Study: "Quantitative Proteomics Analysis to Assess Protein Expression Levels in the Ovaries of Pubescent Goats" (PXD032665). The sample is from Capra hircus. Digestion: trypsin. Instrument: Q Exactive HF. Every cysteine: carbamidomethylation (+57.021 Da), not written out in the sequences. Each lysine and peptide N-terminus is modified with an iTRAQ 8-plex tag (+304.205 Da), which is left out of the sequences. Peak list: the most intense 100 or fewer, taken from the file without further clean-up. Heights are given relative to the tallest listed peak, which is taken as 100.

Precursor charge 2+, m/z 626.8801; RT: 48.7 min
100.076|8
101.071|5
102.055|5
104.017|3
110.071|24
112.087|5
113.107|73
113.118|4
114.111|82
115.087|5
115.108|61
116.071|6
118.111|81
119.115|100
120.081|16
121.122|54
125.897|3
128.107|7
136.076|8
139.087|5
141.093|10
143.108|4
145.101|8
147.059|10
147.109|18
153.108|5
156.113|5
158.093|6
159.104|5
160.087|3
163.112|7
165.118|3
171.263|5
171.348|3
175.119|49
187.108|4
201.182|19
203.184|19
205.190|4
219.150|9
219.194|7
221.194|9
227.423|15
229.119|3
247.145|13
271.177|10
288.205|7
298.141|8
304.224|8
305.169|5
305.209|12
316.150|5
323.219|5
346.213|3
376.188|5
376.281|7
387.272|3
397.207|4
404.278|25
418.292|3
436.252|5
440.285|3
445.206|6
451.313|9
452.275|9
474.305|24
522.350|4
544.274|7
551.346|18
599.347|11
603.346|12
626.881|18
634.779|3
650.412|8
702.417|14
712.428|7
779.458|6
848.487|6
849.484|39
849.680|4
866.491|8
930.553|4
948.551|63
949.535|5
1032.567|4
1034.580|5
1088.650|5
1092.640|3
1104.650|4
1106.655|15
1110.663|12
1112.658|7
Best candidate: VFVESVLR
Reliability: 99%
Other contenders: none found
Modified residues: only the fixed ones; Chemical formula: C51[13C]7H97N14[15N]O15; Monoisotopic mass: 1251.7494 Da; Mass error: -3.0 ppm; Share of listed intensity explained: 59%; Backbone bonds with an ion: 7 of 7; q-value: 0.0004; Measured neutral mass: 1251.746 Da
Assignments: imm(E) = 102.055; imm(R-NH3) = 112.087; tag reporter = 113.107; tag reporter = 113.118; tag reporter = 114.111; tag reporter = 115.108; tag reporter = 118.111; tag reporter = 119.115; tag reporter = 121.122; y1-NH3 = 158.093; y1 = 175.119; y2-NH3 = 271.177; y2 = 288.205; internal VES-H2O = 298.141; internal VES = 316.150; internal FVE = 376.188; a1 = 376.281; y3 = 387.272; b1 = 404.278; y4 = 474.305; b2 = 551.346; y5 = 603.346; prec^2 = 626.881; b3 = 650.412; y6 = 702.417; b4 = 779.458; b5-H2O = 848.487; y7 = 849.484; b5 = 866.491